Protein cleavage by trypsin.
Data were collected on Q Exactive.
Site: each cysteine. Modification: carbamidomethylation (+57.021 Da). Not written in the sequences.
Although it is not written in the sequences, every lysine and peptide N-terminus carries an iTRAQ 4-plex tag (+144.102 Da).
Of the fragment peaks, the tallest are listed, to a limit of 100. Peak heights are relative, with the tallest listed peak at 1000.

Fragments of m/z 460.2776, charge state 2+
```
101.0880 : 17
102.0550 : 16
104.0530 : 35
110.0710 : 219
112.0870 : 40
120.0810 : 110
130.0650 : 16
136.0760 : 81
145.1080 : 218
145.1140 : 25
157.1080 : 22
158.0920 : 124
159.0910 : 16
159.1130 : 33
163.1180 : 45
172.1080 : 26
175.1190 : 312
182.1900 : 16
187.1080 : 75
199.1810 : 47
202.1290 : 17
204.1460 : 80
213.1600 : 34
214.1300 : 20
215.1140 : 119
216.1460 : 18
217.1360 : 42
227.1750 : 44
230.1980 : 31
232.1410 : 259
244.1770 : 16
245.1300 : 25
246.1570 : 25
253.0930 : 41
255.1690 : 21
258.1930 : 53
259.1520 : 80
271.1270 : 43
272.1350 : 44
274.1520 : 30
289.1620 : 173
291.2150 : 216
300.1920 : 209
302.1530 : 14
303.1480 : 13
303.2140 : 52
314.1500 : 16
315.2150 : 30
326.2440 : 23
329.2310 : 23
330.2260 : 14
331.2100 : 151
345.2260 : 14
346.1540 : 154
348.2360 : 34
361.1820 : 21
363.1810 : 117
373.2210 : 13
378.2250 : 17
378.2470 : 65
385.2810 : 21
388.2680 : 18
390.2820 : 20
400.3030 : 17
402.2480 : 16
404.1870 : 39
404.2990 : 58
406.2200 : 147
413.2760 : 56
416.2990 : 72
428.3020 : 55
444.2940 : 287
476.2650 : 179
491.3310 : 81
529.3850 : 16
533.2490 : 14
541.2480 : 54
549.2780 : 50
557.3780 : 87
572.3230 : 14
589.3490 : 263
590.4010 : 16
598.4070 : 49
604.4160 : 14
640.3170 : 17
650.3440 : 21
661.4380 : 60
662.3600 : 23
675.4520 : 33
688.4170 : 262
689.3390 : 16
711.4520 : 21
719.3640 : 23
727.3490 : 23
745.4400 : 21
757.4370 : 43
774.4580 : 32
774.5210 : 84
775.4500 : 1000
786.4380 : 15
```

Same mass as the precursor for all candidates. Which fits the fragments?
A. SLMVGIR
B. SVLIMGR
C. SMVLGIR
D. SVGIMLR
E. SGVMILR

B, peptide SVLIMGR. b and y ions that find a matching peak: 7 for A, 10 for B, 7 for C, 6 for D and 5 for E.

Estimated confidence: 95%
Explained peaks: [(175.1190, "y1"), (444.2940, "b3"), (589.3490, "y5"), (688.4170, "b5"), (232.1410, "b1"), (145.1080, "tag ion"), (476.2650, "y4"), (346.1540, "y3-NH3"), (331.2100, "b2"), (158.0920, "y1-NH3"), (215.1140, "y2-NH3"), (363.1810, "y3"), (557.3780, "b4"), (204.1460, "a1"), (416.2990, "a3"), (303.2140, "a2"), (112.0870, "immonium R-NH3"), (104.0530, "immonium M"), (326.2440, "VLI internal"), (157.1080, "y1-H2O"), (745.4400, "b6"), (214.1300, "y2-H2O"), (529.3850, "a4"), (302.1530, "IMG internal"), (572.3230, "y5-NH3")]